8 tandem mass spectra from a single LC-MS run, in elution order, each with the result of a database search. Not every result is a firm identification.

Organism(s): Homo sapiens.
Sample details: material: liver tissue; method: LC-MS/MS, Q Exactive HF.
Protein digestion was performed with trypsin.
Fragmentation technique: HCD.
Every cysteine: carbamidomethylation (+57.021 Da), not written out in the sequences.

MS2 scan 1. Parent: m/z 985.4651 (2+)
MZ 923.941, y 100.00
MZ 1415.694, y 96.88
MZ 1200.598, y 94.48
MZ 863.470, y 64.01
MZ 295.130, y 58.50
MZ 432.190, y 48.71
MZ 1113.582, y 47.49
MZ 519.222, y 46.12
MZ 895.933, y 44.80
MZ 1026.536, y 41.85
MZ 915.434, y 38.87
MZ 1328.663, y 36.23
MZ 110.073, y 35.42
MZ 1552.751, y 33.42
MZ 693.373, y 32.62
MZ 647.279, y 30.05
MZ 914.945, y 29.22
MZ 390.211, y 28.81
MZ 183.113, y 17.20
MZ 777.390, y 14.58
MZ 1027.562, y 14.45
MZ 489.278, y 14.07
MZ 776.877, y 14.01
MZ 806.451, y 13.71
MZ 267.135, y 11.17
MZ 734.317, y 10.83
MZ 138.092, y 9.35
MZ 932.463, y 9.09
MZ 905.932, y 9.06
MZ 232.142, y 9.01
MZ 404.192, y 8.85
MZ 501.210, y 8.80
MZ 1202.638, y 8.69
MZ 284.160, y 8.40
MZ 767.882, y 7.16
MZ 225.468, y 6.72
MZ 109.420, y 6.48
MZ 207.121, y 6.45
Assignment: (ac)-M(ox)VEHSQSSYGLGFVASGR
Probability: 90%
From protein: Acyl-coenzyme A synthetase ACSM5, mitochondrial (ACSM5, Q6NUN0)
Species: Homo sapiens
Stretches of unproven order: M1-E3, G12-F13, A15-S16, G17-R18
Interpreted peaks: 110.073 = immonium H, 232.142 = y2, 390.211 = y4, 489.278 = y5, 693.373 = y7, 767.882 = y15-H2O 2+, 776.877 = y15 2+, 806.451 = y8, 863.470 = y9, 1026.536 = y10, 1113.582 = y11, 1200.598 = y12, 1328.663 = y13, 1415.694 = y14, 1552.751 = y15

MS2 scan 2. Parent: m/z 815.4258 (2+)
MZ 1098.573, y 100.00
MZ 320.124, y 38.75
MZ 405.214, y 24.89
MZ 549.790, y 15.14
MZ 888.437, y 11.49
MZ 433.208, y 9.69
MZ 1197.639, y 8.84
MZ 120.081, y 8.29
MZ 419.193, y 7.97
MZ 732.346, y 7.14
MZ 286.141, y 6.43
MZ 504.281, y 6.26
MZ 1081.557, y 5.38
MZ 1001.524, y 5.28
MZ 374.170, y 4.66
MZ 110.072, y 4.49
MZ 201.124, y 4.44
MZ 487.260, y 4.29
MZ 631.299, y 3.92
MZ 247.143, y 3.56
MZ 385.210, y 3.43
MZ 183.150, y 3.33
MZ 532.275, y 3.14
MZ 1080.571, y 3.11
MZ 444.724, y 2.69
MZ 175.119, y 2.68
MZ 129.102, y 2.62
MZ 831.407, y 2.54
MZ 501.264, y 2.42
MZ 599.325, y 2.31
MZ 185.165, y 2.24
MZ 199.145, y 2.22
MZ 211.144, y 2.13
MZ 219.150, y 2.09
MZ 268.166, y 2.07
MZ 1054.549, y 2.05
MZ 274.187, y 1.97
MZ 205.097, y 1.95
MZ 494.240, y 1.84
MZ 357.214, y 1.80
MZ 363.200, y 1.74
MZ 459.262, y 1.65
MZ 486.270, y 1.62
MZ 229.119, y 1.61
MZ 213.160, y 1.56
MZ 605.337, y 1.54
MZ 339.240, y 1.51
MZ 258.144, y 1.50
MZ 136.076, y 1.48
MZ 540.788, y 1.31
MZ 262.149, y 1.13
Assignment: FGDIVPLGVTHMTSR
Probability: 99%
Stretches of unproven order: F1-G2
Interpreted peaks: 110.072 = immonium H, 120.081 = immonium F, 175.119 = y1, 183.150 = int(PL-CO), 185.165 = int(IV-CO), 201.124 = int(VT), 205.097 = b2, 211.144 = int(PL), 213.160 = int(IV), 229.119 = int(DI), 258.144 = int(GVT), 262.149 = y2, 268.166 = int(PLG), 286.141 = int(GDI), 320.124 = b3, 363.200 = y3, 385.210 = int(GDIV), 405.214 = a4, 433.208 = b4, 444.724 = y8 2+, 494.240 = y4, 501.264 = y9 2+, 504.281 = a5, 532.275 = b5, 540.788 = y10-H2O 2+, 549.790 = y10 2+, 599.325 = y11 2+, 605.337 = int(PLGVTH), 631.299 = y5, 732.346 = y6, 831.407 = y7, 888.437 = y8, 1001.524 = y9, 1080.571 = y10-H2O, 1081.557 = y10-NH3, 1098.573 = y10, 1197.639 = y11

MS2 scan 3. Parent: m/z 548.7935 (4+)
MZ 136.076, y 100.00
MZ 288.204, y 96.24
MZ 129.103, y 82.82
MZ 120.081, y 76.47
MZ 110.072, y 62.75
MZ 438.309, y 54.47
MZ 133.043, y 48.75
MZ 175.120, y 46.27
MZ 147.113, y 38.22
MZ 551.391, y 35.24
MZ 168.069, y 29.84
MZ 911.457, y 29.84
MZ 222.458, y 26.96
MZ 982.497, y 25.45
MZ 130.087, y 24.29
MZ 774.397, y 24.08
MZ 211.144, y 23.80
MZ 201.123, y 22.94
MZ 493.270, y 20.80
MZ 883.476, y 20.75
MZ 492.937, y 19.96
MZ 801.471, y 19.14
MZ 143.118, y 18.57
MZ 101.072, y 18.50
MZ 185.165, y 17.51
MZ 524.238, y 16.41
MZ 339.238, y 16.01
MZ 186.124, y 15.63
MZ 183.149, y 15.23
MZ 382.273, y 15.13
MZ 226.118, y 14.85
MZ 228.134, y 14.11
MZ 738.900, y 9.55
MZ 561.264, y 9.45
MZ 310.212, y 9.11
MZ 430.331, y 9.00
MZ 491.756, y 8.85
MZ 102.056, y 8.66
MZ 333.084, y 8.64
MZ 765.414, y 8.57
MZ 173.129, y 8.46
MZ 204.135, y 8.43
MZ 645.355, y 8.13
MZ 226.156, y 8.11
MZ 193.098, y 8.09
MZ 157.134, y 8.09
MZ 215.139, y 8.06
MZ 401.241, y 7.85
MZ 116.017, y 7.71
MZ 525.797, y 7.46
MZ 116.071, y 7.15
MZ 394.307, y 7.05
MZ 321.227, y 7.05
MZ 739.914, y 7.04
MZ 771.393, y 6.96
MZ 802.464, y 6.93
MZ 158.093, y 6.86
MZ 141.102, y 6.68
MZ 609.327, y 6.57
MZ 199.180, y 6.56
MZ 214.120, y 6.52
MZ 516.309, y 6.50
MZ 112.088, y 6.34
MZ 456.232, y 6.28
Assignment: KPLVLCGDLNVAHEEIDLR selected as M+1
Probability: 85%
Also possible: none of these (prob. 15%)
From protein: DNA repair nuclease/redox regulator APEX1 (APEX1, P27695)
Species: Homo sapiens
Stretches of unproven order: K1-P2, C6-D8, L9-V11, I16-D17
Interpreted peaks: 102.056 = immonium E, 110.072 = immonium H, 112.088 = immonium R-NH3, 133.043 = immonium C(cam), 158.093 = y1-NH3, 175.120 = y1, 211.144 = b4-NH3 2+, 226.156 = b2, 288.204 = y2, 310.212 = int(PLV), 321.227 = b3-H2O, 333.084 = int(CGD), 339.238 = b3, 438.309 = b4, 456.232 = y7 2+, 491.756 = y8 2+, 516.309 = y4, 551.391 = b5, 645.355 = y5, 774.397 = y6, 883.476 = b8, 911.457 = y7, 982.497 = y8

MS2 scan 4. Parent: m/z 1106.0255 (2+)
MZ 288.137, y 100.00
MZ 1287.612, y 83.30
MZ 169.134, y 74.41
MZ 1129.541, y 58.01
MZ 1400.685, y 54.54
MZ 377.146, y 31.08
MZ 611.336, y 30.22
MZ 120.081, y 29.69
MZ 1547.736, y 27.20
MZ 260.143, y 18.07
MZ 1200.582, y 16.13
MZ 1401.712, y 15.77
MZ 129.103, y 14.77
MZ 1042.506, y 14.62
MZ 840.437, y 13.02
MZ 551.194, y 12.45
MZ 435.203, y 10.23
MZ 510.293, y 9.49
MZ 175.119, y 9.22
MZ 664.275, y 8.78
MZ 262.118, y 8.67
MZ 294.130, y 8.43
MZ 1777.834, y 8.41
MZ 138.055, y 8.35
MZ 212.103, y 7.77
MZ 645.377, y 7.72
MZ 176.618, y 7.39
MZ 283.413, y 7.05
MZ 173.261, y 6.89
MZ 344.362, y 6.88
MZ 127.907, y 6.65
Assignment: (carb)-LMFNDFLSASSDTQTSLYK
Probability: 90%
From protein: Hydroxymethylglutaryl-CoA synthase, mitochondrial (HMGCS2, P54868)
Species: Homo sapiens
Stretches of unproven order: L1-M2, N4-D5, S11-D12, T13-Q14, S16-K19
Interpreted peaks: 120.081 = immonium F, 129.103 = a1, 260.143 = a2, 262.118 = int(FN), 288.137 = b2, 377.146 = int(FND), 435.203 = b3, 510.293 = y4, 611.336 = y5, 664.275 = b5, 840.437 = y7, 1042.506 = y9, 1129.541 = y10, 1200.582 = y11, 1287.612 = y12, 1400.685 = y13, 1547.736 = y14

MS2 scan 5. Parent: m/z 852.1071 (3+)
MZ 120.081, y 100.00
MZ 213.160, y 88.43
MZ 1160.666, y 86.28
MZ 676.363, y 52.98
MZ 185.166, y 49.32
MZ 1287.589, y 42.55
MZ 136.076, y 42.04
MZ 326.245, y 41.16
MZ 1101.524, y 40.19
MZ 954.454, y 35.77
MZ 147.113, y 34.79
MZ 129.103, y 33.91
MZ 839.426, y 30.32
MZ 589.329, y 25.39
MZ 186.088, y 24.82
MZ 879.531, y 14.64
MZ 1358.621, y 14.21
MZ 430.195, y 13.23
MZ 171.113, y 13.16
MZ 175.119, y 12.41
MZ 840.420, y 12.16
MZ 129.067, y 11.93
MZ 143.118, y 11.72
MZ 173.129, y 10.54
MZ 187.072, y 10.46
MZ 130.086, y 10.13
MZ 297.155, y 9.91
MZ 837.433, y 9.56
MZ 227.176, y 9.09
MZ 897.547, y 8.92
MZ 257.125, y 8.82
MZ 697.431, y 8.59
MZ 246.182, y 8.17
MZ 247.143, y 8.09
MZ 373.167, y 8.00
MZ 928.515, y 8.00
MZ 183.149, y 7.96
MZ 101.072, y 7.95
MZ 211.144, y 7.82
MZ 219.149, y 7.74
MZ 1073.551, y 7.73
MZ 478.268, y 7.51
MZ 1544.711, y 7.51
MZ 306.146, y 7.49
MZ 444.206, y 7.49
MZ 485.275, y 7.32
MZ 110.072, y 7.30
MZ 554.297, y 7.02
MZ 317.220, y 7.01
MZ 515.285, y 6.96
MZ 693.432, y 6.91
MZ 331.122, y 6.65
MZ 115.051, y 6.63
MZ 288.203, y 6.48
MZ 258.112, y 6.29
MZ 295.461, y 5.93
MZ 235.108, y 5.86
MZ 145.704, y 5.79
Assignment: VLILGSGGLSIGQ(deam)AGEFDYSGSQAVK
Probability: 90%
Also possible: VLILGSGGLSIGQAGEFDYSGSQAVK selected as M+1 (prob. 5%)
Deamidation and a 13C precursor both add about 1 Da.
From protein: Carbamoyl-phosphate synthase [ammonia], mitochondrial (CPS1, P31327)
Species: Homo sapiens
Stretches of unproven order: V1-L2, L4-G8, L9-S10, G12-Q13, G15-E16, G21-Q23
Interpreted peaks for the leading candidate: 101.072 = immonium Q, 115.051 = int(GG), 120.081 = immonium F, 129.067 = int(AG), 129.103 = y1-H2O, 130.086 = y1-NH3, 136.076 = immonium Y, 143.118 = int(LG-CO), 147.113 = y1, 171.113 = int(LG), 185.166 = a2, 187.072 = int(GQ(deam)), 213.160 = b2, 227.176 = int(LI), 246.182 = y2, 258.112 = int(GQ(deam)A), 317.220 = y3, 326.245 = b3, 515.285 = y5-NH3, 589.329 = y6, 676.363 = y7, 697.431 = b8, 839.426 = y8, 879.531 = b10-H2O, 897.547 = b10, 954.454 = y9, 1101.524 = y10, 1287.589 = y12, 1358.621 = y13, 1544.711 = y15

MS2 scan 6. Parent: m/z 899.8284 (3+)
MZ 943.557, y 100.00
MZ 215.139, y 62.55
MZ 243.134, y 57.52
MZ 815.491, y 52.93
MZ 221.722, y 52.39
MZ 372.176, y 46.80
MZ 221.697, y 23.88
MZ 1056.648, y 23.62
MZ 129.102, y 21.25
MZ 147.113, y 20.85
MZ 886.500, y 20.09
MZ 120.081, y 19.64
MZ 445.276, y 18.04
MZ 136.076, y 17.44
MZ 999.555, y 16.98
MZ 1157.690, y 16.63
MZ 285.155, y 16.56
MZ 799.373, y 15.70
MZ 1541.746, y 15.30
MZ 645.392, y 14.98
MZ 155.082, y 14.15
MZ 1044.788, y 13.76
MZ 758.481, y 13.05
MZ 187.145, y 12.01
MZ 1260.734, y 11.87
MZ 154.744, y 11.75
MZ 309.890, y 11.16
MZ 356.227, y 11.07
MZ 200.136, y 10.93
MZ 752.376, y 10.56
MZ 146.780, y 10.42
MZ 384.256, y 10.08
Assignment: IEELSVVNHAYNGLTLGAGLSLAQVK selected as M+1
Probability: 85%
Also possible: none of these (prob. 15%)
From protein: Aldehyde oxidase (AOX1, Q06278)
Species: Homo sapiens
Stretches of unproven order: I1-E2, L4-L14, G17-A18, S21-L22, A23-V25
Interpreted peaks: 129.102 = y1-H2O, 136.076 = immonium Y, 147.113 = y1, 215.139 = a2, 243.134 = b2, 285.155 = int(NGL), 356.227 = y3-H2O, 372.176 = b3, 445.276 = y4, 645.392 = y6, 758.481 = y7, 815.491 = y8, 943.557 = y10, 1056.648 = y11, 1157.690 = y12

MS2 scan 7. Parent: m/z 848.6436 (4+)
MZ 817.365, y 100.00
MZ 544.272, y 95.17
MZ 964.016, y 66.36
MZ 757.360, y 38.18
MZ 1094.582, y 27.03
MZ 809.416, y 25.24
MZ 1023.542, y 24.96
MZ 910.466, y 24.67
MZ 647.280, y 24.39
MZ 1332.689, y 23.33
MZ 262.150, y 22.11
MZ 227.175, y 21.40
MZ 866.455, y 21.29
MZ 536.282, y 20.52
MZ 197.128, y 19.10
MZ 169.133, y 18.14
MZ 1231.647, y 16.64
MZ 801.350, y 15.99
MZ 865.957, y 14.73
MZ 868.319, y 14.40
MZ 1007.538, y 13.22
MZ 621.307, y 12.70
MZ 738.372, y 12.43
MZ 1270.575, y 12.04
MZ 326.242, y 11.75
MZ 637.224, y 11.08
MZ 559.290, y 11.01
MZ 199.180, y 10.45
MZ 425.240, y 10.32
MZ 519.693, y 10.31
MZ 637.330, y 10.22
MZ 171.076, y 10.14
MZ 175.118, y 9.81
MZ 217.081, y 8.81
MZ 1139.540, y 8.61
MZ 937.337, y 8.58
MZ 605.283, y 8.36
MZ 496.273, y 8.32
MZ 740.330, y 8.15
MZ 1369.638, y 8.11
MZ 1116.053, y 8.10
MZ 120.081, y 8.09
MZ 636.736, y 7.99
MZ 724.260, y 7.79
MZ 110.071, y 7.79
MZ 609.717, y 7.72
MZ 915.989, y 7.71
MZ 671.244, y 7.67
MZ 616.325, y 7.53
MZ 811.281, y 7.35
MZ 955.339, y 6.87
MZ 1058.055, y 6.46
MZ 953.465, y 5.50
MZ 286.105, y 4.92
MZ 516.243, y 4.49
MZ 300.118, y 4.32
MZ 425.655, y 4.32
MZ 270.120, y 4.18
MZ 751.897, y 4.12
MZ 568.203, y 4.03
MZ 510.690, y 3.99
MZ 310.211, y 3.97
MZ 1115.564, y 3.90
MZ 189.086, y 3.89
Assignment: (ac)-M(ox)ETYCSSGSTDTSPVIDAVTHALTATTPYTR
Probability: 90%
From protein: D-beta-hydroxybutyrate dehydrogenase, mitochondrial (BDH1, Q02338)
Species: Homo sapiens
Stretches of unproven order: M1-T10, P14-V15, I16-D17, A18-V19, P28-T30
Interpreted peaks: 110.071 = immonium H, 175.118 = y1, 310.211 = int(PVI), 425.240 = int(PVID), 496.273 = int(PVIDA), 536.282 = y4, 616.325 = y11 2+, 637.330 = y5, 738.372 = y6, 751.897 = y14 2+, 809.416 = y7, 865.957 = y16 2+, 866.455 = y16 2+ iso1, 910.466 = y8, 964.016 = y18 2+, 1007.538 = y19 2+, 1023.542 = y9, 1058.055 = y20 2+, 1094.582 = y10, 1115.564 = y21 2+, 1231.647 = y11, 1332.689 = y12

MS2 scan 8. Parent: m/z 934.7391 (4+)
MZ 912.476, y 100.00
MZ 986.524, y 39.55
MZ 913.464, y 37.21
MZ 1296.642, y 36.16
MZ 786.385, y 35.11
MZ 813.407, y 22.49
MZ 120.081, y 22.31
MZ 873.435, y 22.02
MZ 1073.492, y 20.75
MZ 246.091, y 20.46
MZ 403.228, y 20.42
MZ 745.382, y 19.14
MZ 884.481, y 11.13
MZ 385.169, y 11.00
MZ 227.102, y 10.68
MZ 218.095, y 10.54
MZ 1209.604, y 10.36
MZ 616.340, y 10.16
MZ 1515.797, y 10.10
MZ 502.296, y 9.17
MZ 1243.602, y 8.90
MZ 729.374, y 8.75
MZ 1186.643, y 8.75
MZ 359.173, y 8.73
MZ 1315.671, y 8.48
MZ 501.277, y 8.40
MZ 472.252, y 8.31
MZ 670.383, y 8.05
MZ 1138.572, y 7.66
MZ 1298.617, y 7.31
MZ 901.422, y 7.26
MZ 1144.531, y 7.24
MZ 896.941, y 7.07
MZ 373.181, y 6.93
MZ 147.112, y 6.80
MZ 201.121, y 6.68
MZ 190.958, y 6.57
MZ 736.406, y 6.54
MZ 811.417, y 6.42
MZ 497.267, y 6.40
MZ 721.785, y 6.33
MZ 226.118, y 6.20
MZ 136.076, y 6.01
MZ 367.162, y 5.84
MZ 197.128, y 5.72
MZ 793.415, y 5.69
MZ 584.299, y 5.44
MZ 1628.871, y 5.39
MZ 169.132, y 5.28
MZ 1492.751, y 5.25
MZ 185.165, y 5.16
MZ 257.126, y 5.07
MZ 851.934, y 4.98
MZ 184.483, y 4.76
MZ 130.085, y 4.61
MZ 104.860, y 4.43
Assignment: VVEREEAVPEASPVTQ(deam)AGASVITVETVIQENVGAQK
Probability: 45%
Also possible: VVEREEAVPEASPVTQAGASVITVETVIQENVGAQK selected as M+1 (prob. 45%)
Deamidation and a 13C precursor both add about 1 Da.
From protein: Band 4.1-like protein 2 (EPB41L2, O43491)
Species: Homo sapiens
Interpreted peaks for the leading candidate: 130.085 = y1-NH3, 147.112 = y1, 169.132 = int(VP-CO), 197.128 = int(VP), 201.121 = int(VT), 227.102 = int(PE), 257.126 = int(GAQ), 385.169 = int(PEAS), 403.228 = y4, 502.296 = y5, 616.340 = y6, 745.382 = y7, 813.407 = b7, 873.435 = y8, 884.481 = a8, 912.476 = b8, 986.524 = y9, 1138.572 = b10, 1186.643 = y11, 1209.604 = b11, 1296.642 = b12, 1315.671 = y12, 1492.751 = b14, 1515.797 = y14, 1628.871 = y15